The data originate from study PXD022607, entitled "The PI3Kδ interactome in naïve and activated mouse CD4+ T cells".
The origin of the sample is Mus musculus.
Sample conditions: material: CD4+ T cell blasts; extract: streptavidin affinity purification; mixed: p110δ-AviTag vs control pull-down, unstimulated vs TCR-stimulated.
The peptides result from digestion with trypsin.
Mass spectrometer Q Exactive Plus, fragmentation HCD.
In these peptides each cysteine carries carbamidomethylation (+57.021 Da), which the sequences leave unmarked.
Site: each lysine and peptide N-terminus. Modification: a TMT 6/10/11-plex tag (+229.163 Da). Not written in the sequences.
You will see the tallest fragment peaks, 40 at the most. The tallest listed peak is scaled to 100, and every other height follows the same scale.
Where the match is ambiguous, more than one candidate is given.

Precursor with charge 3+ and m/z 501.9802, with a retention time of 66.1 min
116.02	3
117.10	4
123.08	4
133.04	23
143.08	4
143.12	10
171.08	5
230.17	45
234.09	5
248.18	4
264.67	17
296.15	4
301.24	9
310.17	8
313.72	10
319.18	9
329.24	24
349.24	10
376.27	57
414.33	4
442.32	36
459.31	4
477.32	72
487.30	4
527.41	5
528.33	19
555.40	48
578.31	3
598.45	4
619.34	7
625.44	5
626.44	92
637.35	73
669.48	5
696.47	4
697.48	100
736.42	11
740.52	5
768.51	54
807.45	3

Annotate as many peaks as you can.
376.27 = y1 +K | 477.32 = y2 +T | 637.35 = y3 +C | 319.18 = y3²⁺ | 736.42 = y4 +V | 807.45 = y5 +A | 329.24 = b1 +V | 442.32 = b2 +L | 555.40 = b3 +L | 626.44 = b4 +A | 697.48 = b5 +A | 768.51 = b6 +A | 459.31 = y2-H2O | 619.34 = y3-H2O | 310.17 = y3-H2O²⁺ | 301.24 = a1 | 414.33 = a2 | 527.41 = a3 | 598.45 = a4 | 669.48 = a5 | 740.52 = a6 | 143.08 = AA internal | 133.04 = imm(C(cam)) | 230.17 = whole tag

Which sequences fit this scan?
VLLAAAVCTK
How sure: 0.99
Other possibilities: none

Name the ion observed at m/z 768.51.
The signal at m/z 768.51 corresponds to b6, namely the first 6 residues (VLLAAA), charge 1+.